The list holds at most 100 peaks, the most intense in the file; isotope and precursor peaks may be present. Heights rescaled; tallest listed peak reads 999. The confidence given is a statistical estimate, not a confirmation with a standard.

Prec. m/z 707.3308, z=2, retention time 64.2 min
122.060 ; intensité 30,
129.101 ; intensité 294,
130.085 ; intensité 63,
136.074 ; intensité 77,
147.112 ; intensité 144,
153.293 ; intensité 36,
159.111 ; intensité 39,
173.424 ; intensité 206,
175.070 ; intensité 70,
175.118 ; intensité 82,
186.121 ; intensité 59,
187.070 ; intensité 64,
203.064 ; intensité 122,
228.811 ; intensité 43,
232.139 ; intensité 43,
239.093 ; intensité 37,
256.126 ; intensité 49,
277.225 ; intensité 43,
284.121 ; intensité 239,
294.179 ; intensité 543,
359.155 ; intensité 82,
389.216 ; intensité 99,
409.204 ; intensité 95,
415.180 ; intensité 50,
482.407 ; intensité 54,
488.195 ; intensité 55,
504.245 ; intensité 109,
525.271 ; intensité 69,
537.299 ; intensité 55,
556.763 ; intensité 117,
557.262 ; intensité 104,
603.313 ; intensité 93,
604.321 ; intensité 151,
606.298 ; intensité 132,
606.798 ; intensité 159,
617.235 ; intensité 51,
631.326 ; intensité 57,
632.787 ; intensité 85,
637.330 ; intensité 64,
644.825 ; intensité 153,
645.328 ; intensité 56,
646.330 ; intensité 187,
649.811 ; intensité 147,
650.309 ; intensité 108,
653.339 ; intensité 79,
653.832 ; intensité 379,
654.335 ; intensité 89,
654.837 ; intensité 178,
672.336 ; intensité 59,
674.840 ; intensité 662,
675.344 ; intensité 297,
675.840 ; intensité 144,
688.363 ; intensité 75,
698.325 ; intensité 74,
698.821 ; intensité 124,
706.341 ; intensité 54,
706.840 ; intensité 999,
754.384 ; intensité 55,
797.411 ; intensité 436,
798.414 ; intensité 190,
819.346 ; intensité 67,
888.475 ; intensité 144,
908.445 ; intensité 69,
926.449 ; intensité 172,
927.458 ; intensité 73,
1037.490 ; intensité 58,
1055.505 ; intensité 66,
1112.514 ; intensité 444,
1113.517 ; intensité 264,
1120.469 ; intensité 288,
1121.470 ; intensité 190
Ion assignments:
147.112 y1
294.179 y2
409.204 y3
537.299 y4
797.411 y6
926.449 y7
1055.505 y8
1112.514 y9
556.763 y9(2+)
606.298 y10(2+)
649.811 y11(2+)
203.064 b2
359.155 b4
488.195 b5
617.235 b6
1120.469 b10
129.101 y1-H2O
130.085 y1-NH3
908.445 y7-H2O
1037.490 y8-H2O
284.121 b3-H2O
175.070 a2
698.325 prec-H2O(2+)
187.070 int(GE)
389.216 int(PYK)
415.180 int(VGEE)
136.074 immonium Y
557.262 y9(2+)+i
606.798 y10(2+)+i
650.309 y11(2+)+i
698.821 prec-H2O(2+)+i
798.414 y6+i
927.458 y7+i
1113.517 y9+i
1121.470 b10+i
What it could be:
1. DSVGEEPYKDFK (prob. 0.99)
Formula: C63H92N14O23
Mass error: +0.8 ppm
Protein: Lysine--tRNA ligase (lysS, A0ABV1D6N3)
Location: 96-107
Protein's organism: Enterocloster hominis
Precursor neutral mass: 1412.647 Da
Order not shown by the fragments: P7-Y8

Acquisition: The sample: material: cell lysate; treatment: vehicle (DMSO); time: 4 h. The sample was digested using trypsin. Instrument = Orbitrap Fusion.